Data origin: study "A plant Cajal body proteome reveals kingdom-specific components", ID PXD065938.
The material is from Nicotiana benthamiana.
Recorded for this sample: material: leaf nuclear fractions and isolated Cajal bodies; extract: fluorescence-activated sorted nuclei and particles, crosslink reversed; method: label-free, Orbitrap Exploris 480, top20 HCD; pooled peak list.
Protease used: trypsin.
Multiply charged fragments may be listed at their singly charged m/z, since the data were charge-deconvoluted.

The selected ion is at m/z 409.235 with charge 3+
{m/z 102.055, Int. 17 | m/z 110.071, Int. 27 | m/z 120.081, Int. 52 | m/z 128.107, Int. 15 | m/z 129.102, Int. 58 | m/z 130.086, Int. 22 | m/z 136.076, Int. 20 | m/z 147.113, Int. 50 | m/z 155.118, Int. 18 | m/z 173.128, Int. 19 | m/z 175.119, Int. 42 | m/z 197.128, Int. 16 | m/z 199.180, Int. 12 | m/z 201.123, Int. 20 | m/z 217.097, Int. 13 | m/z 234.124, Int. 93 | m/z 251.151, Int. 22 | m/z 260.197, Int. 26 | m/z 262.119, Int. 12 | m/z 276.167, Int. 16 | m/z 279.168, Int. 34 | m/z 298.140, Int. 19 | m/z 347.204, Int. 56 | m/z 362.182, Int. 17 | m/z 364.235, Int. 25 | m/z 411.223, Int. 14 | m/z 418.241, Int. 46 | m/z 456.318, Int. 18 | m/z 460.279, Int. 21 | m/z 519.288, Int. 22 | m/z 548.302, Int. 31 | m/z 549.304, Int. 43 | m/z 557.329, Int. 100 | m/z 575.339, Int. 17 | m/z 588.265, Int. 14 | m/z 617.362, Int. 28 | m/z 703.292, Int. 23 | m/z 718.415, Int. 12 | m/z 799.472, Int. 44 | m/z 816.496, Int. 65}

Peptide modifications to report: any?
No modification to report.

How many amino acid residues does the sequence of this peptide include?
Its length is 11 residues.

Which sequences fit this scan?
ILHLTETAATR
ID confidence: firm, 98%

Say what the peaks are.
347.204 [y3], 418.241 [y4], 175.119 [y1], 110.071 [imm. H], 364.235 [b3], 519.288 [y5], 102.055 [imm. E], 276.167 [y2], 199.180 [a2]

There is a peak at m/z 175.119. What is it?
You are looking at y1 at m/z 175.119, which corresponds to the last residue (R), charge 1+.

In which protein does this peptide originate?
Nuclear pore complex protein TPRa (NbTPRa, W6JLY5), residues 151 to 161; it is shared, with other genes numbering 1.

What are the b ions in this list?
b3.

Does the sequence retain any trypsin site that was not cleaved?
None were missed.